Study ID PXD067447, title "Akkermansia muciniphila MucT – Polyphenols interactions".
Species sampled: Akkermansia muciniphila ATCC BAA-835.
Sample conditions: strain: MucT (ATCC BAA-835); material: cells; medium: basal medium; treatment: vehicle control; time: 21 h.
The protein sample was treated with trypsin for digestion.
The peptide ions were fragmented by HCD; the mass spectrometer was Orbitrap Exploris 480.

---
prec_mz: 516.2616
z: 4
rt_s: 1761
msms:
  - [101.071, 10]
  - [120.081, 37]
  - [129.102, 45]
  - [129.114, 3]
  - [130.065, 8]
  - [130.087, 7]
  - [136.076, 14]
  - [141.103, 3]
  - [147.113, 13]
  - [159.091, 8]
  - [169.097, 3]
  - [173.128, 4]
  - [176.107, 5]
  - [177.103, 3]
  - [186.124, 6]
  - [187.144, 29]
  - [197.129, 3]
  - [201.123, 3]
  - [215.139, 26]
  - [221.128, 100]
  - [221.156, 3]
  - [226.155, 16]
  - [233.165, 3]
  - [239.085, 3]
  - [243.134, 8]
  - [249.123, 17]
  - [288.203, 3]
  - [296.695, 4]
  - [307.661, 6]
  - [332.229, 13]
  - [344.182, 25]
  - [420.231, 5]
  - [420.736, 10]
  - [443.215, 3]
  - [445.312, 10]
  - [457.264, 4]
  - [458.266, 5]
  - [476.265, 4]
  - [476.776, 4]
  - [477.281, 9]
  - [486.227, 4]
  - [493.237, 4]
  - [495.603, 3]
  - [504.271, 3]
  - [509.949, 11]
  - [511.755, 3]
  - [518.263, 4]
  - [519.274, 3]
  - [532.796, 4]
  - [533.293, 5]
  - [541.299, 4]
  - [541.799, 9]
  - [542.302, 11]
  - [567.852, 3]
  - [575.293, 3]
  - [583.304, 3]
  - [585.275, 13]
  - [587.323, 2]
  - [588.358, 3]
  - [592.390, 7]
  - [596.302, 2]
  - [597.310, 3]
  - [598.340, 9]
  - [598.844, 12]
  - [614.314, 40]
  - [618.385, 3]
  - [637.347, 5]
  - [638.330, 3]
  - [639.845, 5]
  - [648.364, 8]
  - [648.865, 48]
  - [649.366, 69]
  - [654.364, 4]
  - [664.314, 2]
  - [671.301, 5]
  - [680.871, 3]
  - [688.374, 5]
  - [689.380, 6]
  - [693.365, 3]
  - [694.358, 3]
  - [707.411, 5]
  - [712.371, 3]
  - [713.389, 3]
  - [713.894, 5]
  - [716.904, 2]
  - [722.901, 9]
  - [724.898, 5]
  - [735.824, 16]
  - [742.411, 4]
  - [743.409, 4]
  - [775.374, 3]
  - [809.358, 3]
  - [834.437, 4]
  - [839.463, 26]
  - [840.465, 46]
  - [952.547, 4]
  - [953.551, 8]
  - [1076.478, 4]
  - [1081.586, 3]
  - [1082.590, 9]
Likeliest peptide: YCKGGIREFDWDFIGKK (90%)
PTMs: none | Elemental formula: C96H140N24O25S | Error: +1.5 ppm | Share of listed intensity explained: 21% | Bonds covered: 7 of 16 | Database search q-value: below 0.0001 | Organism: Akkermansia muciniphila | Stretches of unproven order: Y1-K3, G4-D10, G15-K16
Fragment ions:
120.081  imm(F)
129.102  y(1)-H2O
129.114  imm(R)
130.087  y(1)-NH3
136.076  imm(Y)
147.113  y(1)
159.091  imm(W)
239.085  a(2)
296.695  y(5)²⁺
332.229  y(3)
445.312  y(4)
511.755  precursor-H2O⁴⁺
585.275  b(10)²⁺
592.390  y(5)
707.411  y(6)
735.824  b(12)²⁺
809.358  b(13)²⁺
834.437  y(14)²⁺
Probable second peptide in the scan: TFTLELPKPPSGEK, charge 3, m/z 515.28; its peaks: b(2) 249.123, y(6) 614.314, y(7) 742.411, y(8) 839.463, y(9) 952.547, y(10) 1081.586